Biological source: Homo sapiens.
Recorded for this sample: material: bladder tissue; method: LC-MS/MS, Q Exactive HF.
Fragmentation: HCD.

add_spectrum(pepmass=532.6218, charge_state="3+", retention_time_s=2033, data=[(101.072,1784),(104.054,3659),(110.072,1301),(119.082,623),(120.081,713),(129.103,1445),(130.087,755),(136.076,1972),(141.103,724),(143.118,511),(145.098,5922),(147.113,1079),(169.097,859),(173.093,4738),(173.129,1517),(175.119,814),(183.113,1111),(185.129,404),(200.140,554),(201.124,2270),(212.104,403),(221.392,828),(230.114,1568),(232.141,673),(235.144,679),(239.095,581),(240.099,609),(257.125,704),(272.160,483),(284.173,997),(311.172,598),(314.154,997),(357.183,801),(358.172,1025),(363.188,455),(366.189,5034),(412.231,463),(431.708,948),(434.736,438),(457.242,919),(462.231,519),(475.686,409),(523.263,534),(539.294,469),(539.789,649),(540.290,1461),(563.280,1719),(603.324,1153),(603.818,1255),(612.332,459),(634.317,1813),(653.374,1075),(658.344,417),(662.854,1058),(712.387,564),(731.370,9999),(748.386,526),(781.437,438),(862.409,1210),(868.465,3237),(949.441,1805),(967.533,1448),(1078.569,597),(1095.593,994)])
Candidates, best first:
1) TAVTQQVSQIQQHK [99%]
Formula: C67H114N22O23; Calculated mass: 1594.8427 Da; Mass error: +0.5 ppm; Backbone bonds with an ion: 12 of 13; Species: Homo sapiens; Measured neutral mass: 1594.844 Da; Residues whose order the peaks leave open: T1-A2
Fragment matches:
  147.11 y1
  284.17 y2
  412.23 y3
  540.29 y4
  653.37 y5
  781.44 y6
  868.47 y7
  434.74 y7 2+
  967.53 y8
  1095.59 y9
  612.33 y10 2+
  662.85 y11 2+
  712.39 y12 2+
  173.09 b2
  272.16 b3
  129.10 y1-H2O
  130.09 y1-NH3
  523.26 y4-NH3
  1078.57 y9-NH3
  539.29 y9-H2O 2+
  539.79 y9-NH3 2+
  603.32 y10-H2O 2+
  603.82 y10-NH3 2+
  145.10 a2
  358.17 internal TQQ
  457.24 internal VTQQ
  101.07 immonium Q
  110.07 immonium H
Looks chimeric with: ISMPATTEGR (2+), giving y1 175.12, b2 201.12, y2 232.14, y4 462.23, y5 563.28, y6 634.32, y7 731.37, y8 862.41, y9 949.44